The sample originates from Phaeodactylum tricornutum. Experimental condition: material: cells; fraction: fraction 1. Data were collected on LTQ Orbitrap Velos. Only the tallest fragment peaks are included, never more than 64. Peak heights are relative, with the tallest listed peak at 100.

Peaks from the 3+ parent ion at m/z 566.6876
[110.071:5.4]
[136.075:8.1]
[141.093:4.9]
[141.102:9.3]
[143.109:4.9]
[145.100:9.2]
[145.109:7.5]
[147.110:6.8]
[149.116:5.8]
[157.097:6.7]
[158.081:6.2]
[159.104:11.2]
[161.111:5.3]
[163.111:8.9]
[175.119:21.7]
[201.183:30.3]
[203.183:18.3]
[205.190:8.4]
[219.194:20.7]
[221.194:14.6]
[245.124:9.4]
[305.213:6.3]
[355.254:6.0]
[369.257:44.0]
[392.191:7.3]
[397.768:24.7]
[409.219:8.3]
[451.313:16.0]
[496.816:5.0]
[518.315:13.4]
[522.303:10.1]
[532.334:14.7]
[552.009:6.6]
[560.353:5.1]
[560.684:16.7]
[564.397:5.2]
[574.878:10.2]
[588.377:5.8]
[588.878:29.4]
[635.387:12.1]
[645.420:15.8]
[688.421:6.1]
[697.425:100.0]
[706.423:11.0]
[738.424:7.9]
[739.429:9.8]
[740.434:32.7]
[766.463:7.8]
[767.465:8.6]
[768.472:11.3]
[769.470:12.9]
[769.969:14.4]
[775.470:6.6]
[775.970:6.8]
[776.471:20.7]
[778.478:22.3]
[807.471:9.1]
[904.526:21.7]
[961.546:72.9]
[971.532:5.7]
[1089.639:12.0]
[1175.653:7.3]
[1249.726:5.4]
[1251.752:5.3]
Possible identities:
* (+304.21)-K(+304.21)GPTALIFSR | secure, 99%
Calculated monoisotopic mass: 1697.0449 Da
Precursor error: -2.3 ppm
Matched intensity: 38%
Bonds covered: 8 of 9
Order not fixed by the main ion series: F8-S9
Fragment ions:
y1 175.119
y2-NH3 245.124
tag ion 305.213
b1++ 369.257
y3-NH3 392.191
b2++ 397.768
y3 409.219
b4++ 496.816
y4 522.303
b5++ 532.334
parent-H2O+++ 560.684
b6++ 588.878
y5 635.387
b7++ 645.420
y6-H2O 688.421
y6 706.423
y7 807.471
y8 904.526
y9 961.546